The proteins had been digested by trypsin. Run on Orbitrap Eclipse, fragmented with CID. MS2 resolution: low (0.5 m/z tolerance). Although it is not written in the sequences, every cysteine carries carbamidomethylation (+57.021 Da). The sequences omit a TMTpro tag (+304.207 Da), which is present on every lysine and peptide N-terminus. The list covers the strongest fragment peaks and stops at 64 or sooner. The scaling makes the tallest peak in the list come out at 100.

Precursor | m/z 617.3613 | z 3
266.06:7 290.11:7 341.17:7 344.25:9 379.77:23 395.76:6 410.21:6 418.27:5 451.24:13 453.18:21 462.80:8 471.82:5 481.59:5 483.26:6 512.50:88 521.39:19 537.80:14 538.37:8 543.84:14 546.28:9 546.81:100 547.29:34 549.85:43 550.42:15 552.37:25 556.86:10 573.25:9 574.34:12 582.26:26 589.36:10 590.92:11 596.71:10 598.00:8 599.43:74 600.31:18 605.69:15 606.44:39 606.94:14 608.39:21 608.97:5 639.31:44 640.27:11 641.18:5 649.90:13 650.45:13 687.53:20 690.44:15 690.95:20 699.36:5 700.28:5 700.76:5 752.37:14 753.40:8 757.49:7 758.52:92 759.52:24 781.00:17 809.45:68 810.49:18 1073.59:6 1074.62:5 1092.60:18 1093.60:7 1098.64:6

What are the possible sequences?
VLGLAPSVGISVYDR
ID confidence: 0.99

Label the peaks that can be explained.
546.81 (y10^2), 758.52 (b5), 512.50 (b8-18^2), 809.45 (y7), 639.31 (y5), 549.85 (b9^2), 606.44 (b10^2), 582.26 (y11^2), 552.37 (y4), 759.52 (b5 13C), 453.18 (y3), 687.53 (b4), 521.39 (b8^2), 1092.60 (y10), 810.49 (y7 13C), 781.00 (b13^2), 690.44 (b12-18^2), 752.37 (y6), 537.80 (y10-18^2), 649.90 (b11^2), 574.34 (b3), 640.27 (y5 13C), 462.80 (b7-18^2), 753.40 (y6 13C), 290.11 (y2), 1093.60 (y10 13C), 1098.64 (b9), 471.82 (b7^2)

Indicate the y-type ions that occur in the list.
y2, y3, y4, y5, y6, y7, y10 and y11.

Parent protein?
Desferrioxamine E transporter (KY5_2920, A0A291Q8Q3), residues 162 to 176.

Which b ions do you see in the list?
b3, b4, b5, b7, b8, b9, b10, b11 and b13.